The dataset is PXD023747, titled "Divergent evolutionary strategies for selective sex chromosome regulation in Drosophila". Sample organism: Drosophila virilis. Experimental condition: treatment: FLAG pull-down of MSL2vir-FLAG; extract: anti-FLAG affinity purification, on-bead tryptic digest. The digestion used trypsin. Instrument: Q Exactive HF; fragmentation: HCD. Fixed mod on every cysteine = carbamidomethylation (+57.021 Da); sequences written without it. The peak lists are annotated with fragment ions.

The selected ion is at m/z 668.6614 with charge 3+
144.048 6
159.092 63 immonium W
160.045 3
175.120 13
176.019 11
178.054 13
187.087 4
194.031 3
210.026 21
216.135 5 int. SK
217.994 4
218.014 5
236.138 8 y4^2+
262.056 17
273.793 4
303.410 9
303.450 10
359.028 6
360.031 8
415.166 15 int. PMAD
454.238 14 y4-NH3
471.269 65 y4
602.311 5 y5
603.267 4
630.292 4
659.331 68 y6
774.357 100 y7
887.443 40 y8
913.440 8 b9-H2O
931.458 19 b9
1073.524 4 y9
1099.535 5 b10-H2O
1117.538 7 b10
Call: LSKPMADSTWIDGMPARQ
Reliability: strong
Mods: none
Formula: C86H138N24O27S2
Theoretical neutral mass: 2002.9605 Da
Share of listed intensity explained: 75%
Bonds covered: 6 of 17
Taxon: Drosophila virilis
Neutral mass: 2002.962 Da
Cleavage: one end was not made by the enzyme
Order taken from the database: L1-T9, P15-Q18